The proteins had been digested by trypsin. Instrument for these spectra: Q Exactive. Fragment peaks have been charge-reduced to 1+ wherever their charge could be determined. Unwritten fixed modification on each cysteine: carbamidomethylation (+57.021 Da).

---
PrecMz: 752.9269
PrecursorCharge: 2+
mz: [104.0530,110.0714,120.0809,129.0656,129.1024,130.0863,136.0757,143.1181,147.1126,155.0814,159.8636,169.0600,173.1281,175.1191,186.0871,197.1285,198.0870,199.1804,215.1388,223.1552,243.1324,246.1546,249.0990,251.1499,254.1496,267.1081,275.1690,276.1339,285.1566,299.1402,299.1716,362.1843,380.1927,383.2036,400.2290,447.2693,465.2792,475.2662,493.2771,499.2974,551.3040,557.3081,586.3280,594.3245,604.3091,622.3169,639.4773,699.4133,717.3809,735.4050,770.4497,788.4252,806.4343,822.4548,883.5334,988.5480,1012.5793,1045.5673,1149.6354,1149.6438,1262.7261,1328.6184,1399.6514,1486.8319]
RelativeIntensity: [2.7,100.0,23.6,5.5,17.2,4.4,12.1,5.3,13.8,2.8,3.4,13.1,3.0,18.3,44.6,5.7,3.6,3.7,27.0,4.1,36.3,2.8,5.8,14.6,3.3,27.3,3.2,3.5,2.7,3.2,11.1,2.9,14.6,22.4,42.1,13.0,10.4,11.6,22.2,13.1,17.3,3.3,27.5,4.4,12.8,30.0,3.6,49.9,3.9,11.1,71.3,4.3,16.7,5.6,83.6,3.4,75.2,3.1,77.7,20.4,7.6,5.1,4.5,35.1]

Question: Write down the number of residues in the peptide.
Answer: Its length is 14 residues.

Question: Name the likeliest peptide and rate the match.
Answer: ELLHELALSVPGAR
Chance of being right: 99%

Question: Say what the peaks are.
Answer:
110.0714	immonium H
129.0656	int GA
155.0814	int PG
175.1191	y1
197.1285	int VP
215.1388	a2
223.1552	int LH-CO
243.1324	b2
246.1546	y2
249.0990	int HE-H2O
251.1499	int LH
254.1496	int VPG
267.1081	int HE
362.1843	int LHE-H2O
380.1927	int LHE
383.2036	y4-NH3
400.2290	y4
465.2792	a4
475.2662	b4-H2O
493.2771	b4
499.2974	y5
586.3280	y6
594.3245	a5
604.3091	b5-H2O
622.3169	b5
699.4133	y7
717.3809	b6-H2O
735.4050	b6
770.4497	y8
788.4252	b7-H2O
806.4343	b7
883.5334	y9
988.5480	b9-H2O
1012.5793	y10
1149.6354	y11
1262.7261	y12

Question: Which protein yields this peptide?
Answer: V-set and transmembrane domain-containing protein 2B (VSTM2B, A6NLU5), residues 74 to 87.